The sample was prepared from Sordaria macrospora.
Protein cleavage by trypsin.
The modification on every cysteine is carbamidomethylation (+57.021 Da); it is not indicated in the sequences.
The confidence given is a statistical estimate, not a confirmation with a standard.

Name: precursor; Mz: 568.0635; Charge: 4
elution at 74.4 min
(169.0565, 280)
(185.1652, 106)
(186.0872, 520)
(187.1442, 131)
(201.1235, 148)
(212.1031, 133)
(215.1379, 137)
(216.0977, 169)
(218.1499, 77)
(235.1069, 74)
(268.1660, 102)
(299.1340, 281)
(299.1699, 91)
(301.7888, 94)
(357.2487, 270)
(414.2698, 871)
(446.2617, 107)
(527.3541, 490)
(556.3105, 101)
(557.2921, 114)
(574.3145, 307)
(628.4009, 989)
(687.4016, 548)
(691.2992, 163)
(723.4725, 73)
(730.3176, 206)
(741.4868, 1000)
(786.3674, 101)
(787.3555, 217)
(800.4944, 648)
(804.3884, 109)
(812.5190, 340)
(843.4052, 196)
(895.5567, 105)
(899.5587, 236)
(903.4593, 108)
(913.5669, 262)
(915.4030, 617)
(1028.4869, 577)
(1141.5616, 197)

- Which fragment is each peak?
  - 186.0872: b2
- 187.1442: int(LT-CO)
- 201.1235: int(LS)
- 215.1379: int(LT)
- 216.0977: int(SQ)
- 268.1660: int(LGP)
- 299.1699: b3
- 357.2487: y3
- 414.2698: y4
- 527.3541: y5
- 556.3105: b5
- 628.4009: y6
- 723.4725: y7-H2O
- 741.4868: y7
- 812.5190: y8
- 895.5567: y9-H2O
- 913.5669: y9
- 915.4030: b8
- 1028.4869: b9
- 1141.5616: b10

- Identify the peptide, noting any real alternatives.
  GQLEKDEDILSQTALTLGPLK
Posterior probability: 99%
Apparently also in the isolation window: YATNSPGIVLLQEVAK, charge 3, m/z 568.32; its peaks: y2 218.1499, b2 235.1069, y4 446.2617, y5 574.3145, y6 687.4016, b7 691.2992, b8 804.3884, y8 899.5587, b9 903.4593